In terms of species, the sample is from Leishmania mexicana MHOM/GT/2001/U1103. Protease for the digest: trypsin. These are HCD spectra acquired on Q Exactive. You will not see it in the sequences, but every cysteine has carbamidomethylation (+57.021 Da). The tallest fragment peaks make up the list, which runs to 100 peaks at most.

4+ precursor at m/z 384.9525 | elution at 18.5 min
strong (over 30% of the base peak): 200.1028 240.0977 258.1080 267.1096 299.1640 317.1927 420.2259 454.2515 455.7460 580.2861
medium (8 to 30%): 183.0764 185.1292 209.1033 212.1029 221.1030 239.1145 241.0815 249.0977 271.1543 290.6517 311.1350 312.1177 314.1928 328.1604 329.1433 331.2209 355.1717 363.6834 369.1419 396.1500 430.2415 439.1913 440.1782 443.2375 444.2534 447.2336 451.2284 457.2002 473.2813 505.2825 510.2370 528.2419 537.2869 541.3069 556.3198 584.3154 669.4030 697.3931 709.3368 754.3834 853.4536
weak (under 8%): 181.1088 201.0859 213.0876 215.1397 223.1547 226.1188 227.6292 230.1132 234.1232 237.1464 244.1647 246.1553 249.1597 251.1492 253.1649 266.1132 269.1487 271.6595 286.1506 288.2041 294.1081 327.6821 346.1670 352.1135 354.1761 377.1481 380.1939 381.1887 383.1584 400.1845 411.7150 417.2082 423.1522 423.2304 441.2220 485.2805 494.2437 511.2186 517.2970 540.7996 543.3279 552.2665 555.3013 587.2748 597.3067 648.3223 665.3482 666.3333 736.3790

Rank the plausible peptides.
AQQEAVALEHERR, confident, 99%

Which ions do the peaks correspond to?
y7^2 = 455.7460, b2 = 200.1028, y4^2 = 299.1640, y4-17 = 580.2861, y6^2 = 420.2259, QE-18 internal = 240.0977, QE internal = 258.1080, EH internal = 267.1096, QEA internal = 329.1433, y2 = 331.2209, y5-17 = 709.3368, b4 = 457.2002, b3 = 328.1604, b3-17 = 311.1350, b2-17 = 183.0764, y8^2 = 505.2825, b5 = 528.2419, y5^2 = 363.6834, y3-17 = 443.2375, EH-18 internal = 249.0977, y7-17^2 = 447.2336, b4-17 = 440.1782, y2-17 = 314.1928, b5-18 = 510.2370, y5-17^2 = 355.1717, AL internal = 185.1292, EH-28 internal = 239.1145, y4-17^2 = 290.6517, EHE internal = 396.1500, b4-18 = 439.1913, ALEH internal = 451.2284, QE-28 internal = 230.1132, y6-17^2 = 411.7150, y9^2 = 540.7996, b5-17 = 511.2186, EA internal = 201.0859, LEH internal = 380.1939, ER internal = 286.1506

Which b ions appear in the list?
b2, b3, b4 and b5.